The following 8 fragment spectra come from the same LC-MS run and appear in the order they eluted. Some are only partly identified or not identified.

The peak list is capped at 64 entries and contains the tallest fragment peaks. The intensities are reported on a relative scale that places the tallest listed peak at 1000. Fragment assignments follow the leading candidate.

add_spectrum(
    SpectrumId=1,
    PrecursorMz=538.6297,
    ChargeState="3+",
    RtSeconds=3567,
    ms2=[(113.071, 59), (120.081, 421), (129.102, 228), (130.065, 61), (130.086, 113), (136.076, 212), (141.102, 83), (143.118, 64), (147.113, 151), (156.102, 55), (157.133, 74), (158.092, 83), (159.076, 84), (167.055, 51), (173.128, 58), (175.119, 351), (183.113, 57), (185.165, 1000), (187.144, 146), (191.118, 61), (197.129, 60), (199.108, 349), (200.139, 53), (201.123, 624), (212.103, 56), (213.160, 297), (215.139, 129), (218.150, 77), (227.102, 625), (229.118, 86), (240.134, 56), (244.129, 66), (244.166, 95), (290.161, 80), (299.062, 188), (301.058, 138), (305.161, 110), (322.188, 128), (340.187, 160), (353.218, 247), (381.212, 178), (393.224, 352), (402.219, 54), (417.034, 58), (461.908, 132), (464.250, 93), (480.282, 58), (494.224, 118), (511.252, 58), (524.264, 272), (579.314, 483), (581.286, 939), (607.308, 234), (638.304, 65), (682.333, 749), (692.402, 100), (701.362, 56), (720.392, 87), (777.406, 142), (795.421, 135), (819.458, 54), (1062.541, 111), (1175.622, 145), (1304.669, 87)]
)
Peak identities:
120.081: immonium F
158.092: y(1)-NH3
159.076: internal-TG
175.119: y(1)
185.165: a(2)
187.144: internal-LT-CO
197.129: internal-LT-H2O
199.108: internal-PE-CO
213.160: b(2)
215.139: internal-LT
227.102: internal-PE
305.161: y(2)-NH3
322.188: y(2)
340.187: internal-IPE
381.212: internal-LN[-17.0265]GL
393.224: y(3)
494.224: internal-PELN[-17.0265]G
524.264: y(4)
579.314: y(11)-H2O++
581.286: y(5)
607.308: internal-PELN[-17.0265]GL
682.333: y(6)
701.362: y(13)++
777.406: y(7)-H2O
795.421: y(7)
819.458: b(8)
1062.541: y(10)
1175.622: y(11)
1304.669: y(12)
Best candidate: VIPELN[-17.0265]GLLTGMAFR
ID confidence: 70%

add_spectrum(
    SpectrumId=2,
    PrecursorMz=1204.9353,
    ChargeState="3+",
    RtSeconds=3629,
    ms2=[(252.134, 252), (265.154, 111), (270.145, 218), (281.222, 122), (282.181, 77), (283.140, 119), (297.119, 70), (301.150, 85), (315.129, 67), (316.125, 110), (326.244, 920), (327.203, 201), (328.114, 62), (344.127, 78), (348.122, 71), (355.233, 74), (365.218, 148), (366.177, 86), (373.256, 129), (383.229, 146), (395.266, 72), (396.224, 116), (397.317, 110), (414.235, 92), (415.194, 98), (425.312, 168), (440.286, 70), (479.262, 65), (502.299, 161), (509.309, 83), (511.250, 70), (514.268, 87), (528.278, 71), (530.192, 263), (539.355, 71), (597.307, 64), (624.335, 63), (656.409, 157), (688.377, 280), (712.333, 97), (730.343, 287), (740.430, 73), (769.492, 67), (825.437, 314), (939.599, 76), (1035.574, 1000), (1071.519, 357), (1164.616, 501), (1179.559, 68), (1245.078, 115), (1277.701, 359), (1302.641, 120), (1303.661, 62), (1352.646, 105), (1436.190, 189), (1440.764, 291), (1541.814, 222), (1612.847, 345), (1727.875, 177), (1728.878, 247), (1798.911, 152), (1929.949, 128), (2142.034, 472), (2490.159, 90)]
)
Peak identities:
252.134: internal-PAT-H2O
270.145: internal-PAT
283.140: internal-NPA
301.150: internal-VNS
316.125: internal-NSN
326.244: b(3)
327.203: internal-LVN
328.114: internal-DPD
344.127: internal-PDM
348.122: internal-MTD
373.256: y(3)
383.229: internal-PATI
397.317: a(4)
414.235: internal-LVNS
415.194: internal-VNSN
425.312: b(4)
440.286: internal-ILVN
502.299: y(4)
514.268: internal-WEVV
530.192: internal-PDMAD
539.355: b(5)
688.377: y(5)
740.430: b(7)
825.437: y(6)
1035.574: y(8)
1071.519: y(18)++
1164.616: y(9)
1179.559: y(20)++
1245.078: y(21)++
1277.701: y(10)
1436.190: y(25)++
1440.764: y(11)
1541.814: y(12)
1612.847: y(13)
1727.875: y(14)
1728.878: y(14) 13C
1798.911: y(15)
1929.949: y(16)
2142.034: y(18)
Best candidate: VILVNSNPATIMTDPDMADATYIEPIHWEVVR isolated at M+2
ID confidence: 98%

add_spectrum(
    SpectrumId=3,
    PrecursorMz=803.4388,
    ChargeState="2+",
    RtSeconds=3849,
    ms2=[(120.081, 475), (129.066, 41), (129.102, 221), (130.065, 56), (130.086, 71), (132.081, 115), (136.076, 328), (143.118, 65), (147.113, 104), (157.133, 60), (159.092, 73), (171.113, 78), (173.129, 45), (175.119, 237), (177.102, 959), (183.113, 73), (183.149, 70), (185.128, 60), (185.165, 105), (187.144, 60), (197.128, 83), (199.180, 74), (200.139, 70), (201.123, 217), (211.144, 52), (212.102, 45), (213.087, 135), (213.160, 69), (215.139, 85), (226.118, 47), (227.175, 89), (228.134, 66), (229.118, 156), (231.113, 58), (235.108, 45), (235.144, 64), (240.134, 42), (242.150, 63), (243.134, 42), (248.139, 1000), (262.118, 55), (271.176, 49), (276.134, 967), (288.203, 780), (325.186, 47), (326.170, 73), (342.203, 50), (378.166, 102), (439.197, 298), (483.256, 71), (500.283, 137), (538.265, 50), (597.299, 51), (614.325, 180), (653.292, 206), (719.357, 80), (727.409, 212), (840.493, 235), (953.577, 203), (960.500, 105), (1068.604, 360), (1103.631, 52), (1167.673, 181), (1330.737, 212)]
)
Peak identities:
120.081: immonium F
136.076: immonium Y
175.119: y(1)
177.102: a(1)
199.180: internal-IL-CO
200.139: internal-LN-CO
201.123: internal-DI-CO
212.102: internal-NP
213.087: internal-PD
227.175: internal-IL
228.134: internal-LN
229.118: internal-DI
235.108: internal-AY
248.139: a(2)
271.176: y(2)-NH3
276.134: b(2)
288.203: y(2)
325.186: internal-LNP
326.170: internal-PDI
342.203: internal-DIL
378.166: internal-YVD
439.197: b(3)
483.256: y(4)-NH3
500.283: y(4)
538.265: b(4)
597.299: y(5)-NH3
614.325: y(5)
653.292: b(5)
727.409: y(6)
840.493: y(7)
953.577: y(8)
1068.604: y(9)
1167.673: y(10)
1330.737: y(11)
Best candidate: [+57.0215]-FAYVDILLNPDIR
ID confidence: 70%

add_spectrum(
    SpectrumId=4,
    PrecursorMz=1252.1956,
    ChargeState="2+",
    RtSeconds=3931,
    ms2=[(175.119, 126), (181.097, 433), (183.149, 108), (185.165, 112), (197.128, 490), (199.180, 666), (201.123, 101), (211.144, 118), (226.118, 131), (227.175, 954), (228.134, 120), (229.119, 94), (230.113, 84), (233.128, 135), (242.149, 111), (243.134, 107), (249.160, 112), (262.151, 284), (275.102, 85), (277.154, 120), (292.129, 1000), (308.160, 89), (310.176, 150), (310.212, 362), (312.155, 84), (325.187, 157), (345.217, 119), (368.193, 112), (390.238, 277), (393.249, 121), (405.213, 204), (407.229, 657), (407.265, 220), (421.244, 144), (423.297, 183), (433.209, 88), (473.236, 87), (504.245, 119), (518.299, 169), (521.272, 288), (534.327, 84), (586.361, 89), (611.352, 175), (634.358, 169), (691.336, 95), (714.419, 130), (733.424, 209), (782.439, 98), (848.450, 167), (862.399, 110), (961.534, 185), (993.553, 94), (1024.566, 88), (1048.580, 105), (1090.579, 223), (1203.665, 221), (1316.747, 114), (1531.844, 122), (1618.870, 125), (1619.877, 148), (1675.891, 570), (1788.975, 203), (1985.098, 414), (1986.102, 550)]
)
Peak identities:
197.128: internal-PV
199.180: a(2)
201.123: internal-LD-CO
226.118: internal-QP
227.175: b(2)
228.134: internal-LN
229.119: internal-LD
242.149: internal-QL
243.134: internal-LE
249.160: internal-LY-CO
277.154: internal-LY
292.129: internal-YQ
310.176: y(2)
310.212: internal-PVI
325.187: internal-QPV
390.238: b(3)
405.213: internal-LYQ
407.229: y(3)
504.245: y(4)-NH3
518.299: b(4)
521.272: y(4)
634.358: y(5)
714.419: b(6)
733.424: y(6)
848.450: y(7)
961.534: y(8)
1090.579: y(9)
1203.665: y(10)
1316.747: y(11)
1531.844: y(13)
1618.870: y(14)
1619.877: y(14) 13C
1675.891: y(15)
1788.975: y(16)
1985.098: y(18)
1986.102: y(18) 13C
Best candidate: LLYQPVIGSSQLLELDVLNPYK isolated at M+1
ID confidence: 99%

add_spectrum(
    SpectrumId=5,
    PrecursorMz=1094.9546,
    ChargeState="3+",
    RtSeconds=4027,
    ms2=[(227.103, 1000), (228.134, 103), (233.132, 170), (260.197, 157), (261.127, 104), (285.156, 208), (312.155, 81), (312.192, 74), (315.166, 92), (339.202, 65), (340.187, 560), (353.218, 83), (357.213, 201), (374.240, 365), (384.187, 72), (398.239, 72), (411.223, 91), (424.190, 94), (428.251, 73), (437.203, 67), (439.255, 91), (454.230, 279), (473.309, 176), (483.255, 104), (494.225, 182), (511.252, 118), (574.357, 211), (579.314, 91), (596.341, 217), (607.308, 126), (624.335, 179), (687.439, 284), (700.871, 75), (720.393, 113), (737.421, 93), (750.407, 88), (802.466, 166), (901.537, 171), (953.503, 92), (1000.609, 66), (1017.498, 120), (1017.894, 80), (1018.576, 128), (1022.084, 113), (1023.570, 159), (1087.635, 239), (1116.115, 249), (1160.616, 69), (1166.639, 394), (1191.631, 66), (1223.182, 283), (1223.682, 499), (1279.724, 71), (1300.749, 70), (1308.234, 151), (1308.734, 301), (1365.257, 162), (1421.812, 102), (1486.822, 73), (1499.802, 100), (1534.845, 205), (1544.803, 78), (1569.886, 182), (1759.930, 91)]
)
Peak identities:
260.197: y(2)
285.156: internal-LNG
315.166: internal-TVN
340.187: internal-IPE
357.213: y(3)-NH3
374.240: y(3)
384.187: internal-PTAN
398.239: internal-LNGL
428.251: internal-LTVN
439.255: b(4)
454.230: internal-PELN
473.309: y(4)
483.255: internal-PTANV
511.252: internal-PELNG
574.357: y(5)
624.335: internal-PELNGL
687.439: y(6)
802.466: y(7)
901.537: y(8)
1000.609: y(9)
1022.084: y(19)++
1023.570: y(29)+++
1087.635: y(10)
1116.115: y(21)++
1166.639: y(22)++
1223.182: y(23)++
1223.682: y(23)++ 13C
1279.724: y(24)++
1300.749: y(12)
1308.234: y(25)++
1308.734: y(25)++ 13C
1365.257: y(26)++
1534.845: y(29)++
1569.886: y(15)
Best candidate: VIPELNGLLTGMAFRVPTANVSVVDLTVNLK isolated at M+2
ID confidence: 99%

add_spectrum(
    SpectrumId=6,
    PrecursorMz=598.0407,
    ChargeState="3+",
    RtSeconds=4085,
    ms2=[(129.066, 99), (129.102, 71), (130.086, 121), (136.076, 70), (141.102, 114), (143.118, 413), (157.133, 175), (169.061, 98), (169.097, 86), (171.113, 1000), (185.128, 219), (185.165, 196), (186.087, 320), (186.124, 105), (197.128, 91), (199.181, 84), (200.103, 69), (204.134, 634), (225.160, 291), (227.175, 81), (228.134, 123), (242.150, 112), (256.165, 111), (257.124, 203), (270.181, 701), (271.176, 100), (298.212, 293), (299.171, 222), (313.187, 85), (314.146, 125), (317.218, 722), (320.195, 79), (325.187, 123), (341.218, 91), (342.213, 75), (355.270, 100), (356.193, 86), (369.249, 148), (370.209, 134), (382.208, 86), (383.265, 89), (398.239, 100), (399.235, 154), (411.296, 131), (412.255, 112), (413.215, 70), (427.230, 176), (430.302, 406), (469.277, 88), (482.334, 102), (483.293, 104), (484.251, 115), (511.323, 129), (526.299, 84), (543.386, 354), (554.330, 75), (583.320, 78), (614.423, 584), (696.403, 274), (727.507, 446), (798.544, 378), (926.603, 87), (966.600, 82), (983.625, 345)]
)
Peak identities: no ion series assigned
Best candidate: unknown

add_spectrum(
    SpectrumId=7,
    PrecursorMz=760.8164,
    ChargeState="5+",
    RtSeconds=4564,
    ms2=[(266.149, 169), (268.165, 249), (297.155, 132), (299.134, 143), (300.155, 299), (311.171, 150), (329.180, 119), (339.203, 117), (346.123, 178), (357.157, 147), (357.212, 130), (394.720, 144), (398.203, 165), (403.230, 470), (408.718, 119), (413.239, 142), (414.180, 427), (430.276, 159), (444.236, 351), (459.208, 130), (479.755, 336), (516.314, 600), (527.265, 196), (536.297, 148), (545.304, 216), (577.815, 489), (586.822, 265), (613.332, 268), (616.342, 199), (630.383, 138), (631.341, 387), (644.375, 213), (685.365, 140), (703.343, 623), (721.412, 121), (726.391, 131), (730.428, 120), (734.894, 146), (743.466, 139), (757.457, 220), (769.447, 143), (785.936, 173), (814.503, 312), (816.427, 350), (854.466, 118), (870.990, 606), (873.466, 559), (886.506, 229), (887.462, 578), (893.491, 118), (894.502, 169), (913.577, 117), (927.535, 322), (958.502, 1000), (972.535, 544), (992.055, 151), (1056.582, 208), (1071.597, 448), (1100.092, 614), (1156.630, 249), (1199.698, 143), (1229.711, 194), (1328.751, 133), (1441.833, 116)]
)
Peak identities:
300.155: internal-DIA
329.180: y(3)-NH3
339.203: internal-EKV-H2O
346.123: internal-SEE
357.212: internal-EKV
403.230: y(4)
408.718: b(7)++
413.239: internal-EIGL
444.236: b(8)++
459.208: internal-ISEE
479.755: b(9)++
516.314: y(5)
536.297: b(10)++
577.815: b(11)-H2O++
586.822: b(11)++
613.332: y(6)-H2O
631.341: y(6)
685.365: b(14)-H2O++
703.343: b(6)
721.412: y(13)++
734.894: b(15)-H2O++
785.936: y(14)++
816.427: b(7)
870.990: y(16)++
873.466: y(8)
887.462: b(8)
894.502: b(9)-CH4SO
927.535: y(17)++
958.502: b(9)
972.535: y(9)
992.055: y(18)++
1056.582: y(19)++
1100.092: y(20)++
1156.630: y(21)++
1199.698: y(11)
1328.751: y(12)
1441.833: y(13)
Best candidate: KAM[+15.9949]LQDIAALTAGSVISEEIGLELEKVVLEDLGQAK isolated at M+2
ID confidence: 99%

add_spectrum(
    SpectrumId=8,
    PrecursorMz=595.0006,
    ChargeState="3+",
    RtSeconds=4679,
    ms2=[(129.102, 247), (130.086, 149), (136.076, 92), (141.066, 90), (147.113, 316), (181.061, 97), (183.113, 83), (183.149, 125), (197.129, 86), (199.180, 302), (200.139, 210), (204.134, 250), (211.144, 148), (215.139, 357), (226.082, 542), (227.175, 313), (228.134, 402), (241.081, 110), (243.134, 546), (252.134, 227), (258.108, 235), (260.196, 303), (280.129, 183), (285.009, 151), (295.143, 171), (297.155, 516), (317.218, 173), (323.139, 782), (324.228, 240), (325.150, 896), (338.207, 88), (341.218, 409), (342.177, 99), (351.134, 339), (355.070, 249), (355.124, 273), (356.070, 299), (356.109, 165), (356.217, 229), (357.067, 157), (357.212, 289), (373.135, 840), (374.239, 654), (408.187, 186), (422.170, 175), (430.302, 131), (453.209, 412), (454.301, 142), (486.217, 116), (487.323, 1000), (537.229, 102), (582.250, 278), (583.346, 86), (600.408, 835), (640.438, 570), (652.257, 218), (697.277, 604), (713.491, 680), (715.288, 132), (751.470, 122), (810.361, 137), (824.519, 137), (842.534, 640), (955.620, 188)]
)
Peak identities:
129.102: y(1)-H2O
130.086: y(1)-NH3
147.113: y(1)
199.180: internal-IL-CO
200.139: internal-VQ-CO
215.139: internal-LE-CO
226.082: b(2)-H2O
227.175: internal-IL
228.134: internal-VQ
243.134: internal-LE
258.108: internal-QE
260.196: y(2)
325.150: b(3)-H2O
338.207: internal-ILE-H2O
341.218: internal-LLN
355.124: internal-QED-H2O
356.217: internal-ILE
357.212: y(3)-NH3
373.135: internal-QED
374.239: y(3)
453.209: b(4)-H2O
454.301: internal-ILLN
486.217: internal-QEDI
487.323: y(4)
582.250: b(5)-H2O
600.408: y(5)
697.277: b(6)-H2O
713.491: y(6)
715.288: b(6)
810.361: b(7)-H2O
824.519: y(7)-H2O
842.534: y(7)
955.620: y(8)
Best candidate: E[+57.0215]GVQEDILEILLNLK
ID confidence: 40%
Next best: [+57.0215]-EGVQEDILEILLNLK [15%]
The fragments leave the site open.

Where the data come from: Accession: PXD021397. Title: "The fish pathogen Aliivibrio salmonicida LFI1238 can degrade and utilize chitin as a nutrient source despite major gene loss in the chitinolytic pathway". Species of origin: Aliivibrio salmonicida LFI1238. Conditions of this sample: strain: LFI1238; medium: minimal medium with 1% beta-chitin as sole carbon source; time: mid-exponential phase. The protease here was trypsin. Instrument used: Q Exactive. Fragmentation used: HCD.